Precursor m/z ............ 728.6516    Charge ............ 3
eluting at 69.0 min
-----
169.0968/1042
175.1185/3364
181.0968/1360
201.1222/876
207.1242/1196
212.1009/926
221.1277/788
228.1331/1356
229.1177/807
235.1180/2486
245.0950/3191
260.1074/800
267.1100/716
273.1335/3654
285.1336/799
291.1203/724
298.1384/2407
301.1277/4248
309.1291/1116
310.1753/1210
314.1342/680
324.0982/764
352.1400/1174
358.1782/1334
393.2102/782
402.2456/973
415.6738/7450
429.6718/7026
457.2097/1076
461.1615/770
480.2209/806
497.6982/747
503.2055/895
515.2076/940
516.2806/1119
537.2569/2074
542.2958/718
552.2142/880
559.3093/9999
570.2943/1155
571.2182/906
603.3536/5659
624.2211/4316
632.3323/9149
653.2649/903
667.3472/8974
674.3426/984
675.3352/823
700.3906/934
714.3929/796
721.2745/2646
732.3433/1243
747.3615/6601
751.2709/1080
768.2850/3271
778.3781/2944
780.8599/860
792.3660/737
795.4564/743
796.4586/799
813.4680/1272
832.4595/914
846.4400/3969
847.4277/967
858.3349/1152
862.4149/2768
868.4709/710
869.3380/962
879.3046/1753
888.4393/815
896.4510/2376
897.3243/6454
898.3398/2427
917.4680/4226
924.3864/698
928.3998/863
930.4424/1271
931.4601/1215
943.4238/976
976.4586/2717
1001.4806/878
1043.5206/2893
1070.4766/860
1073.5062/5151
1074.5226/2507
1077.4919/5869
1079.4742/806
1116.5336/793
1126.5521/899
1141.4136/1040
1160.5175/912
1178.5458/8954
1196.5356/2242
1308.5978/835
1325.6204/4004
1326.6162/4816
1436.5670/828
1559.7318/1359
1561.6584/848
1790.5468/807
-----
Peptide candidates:
- NGHNETDEPM(ox)FTQPLM(ox)YK, high
Mods: oxidation on M10 and oxidation on M16
Formula: C93H138N24O33S2
Calculated monoisotopic mass: 2182.9300 Da
Source protein: oxoglutarate dehydrogenase (succinyl-transferring) (MEDL_47223, A0A8S3TLU8)
Protein positions: 265-282
Species: Mytilus edulis
Observed mass: 2182.933 Da
Order not shown by the fragments: N1-H3, N4-E5, T12-Q13, Y17-K18
Ions assigned: 667.3472 (y5+); 897.3243 (b8+); 768.2850 (b7+); 778.3781 (y6-NH3+); 1043.5206 (y8+); 896.4510 (y7+); 310.1753 (y2+); 570.2943 (y4+); 309.1291 (b3+); 457.2097 (y3+); 1141.4136 (b10+); 869.3380 (a8+); 832.4595 (y7-CH4SO+); 571.2182 (b10++); 653.2649 (b6+); 1126.5521 (y9-CH4SO+); 552.2142 (b5+); 393.2102 (y3-CH4SO+); 497.6982 (b9++); 291.1203 (b3-H2O+)
Apparently also in the isolation window: HYC(cam)YPHFTC(cam)AVDTENIR (3+), giving 175.1185 (y1+); 301.1277 (b2+); 402.2456 (y3+); 461.1615 (b3+); 624.2211 (b4+); 632.3323 (y5+); 721.2745 (b5+); 747.3615 (y6+); 858.3349 (b6+); 917.4680 (y8+); 1077.4919 (y9+); 1178.5458 (y10+); 1559.7318 (y13+)

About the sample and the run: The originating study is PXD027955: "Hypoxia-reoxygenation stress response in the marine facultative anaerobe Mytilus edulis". The sample originates from Mytilus edulis. The digesting enzyme was trypsin. The mass spectrometer was Q Exactive.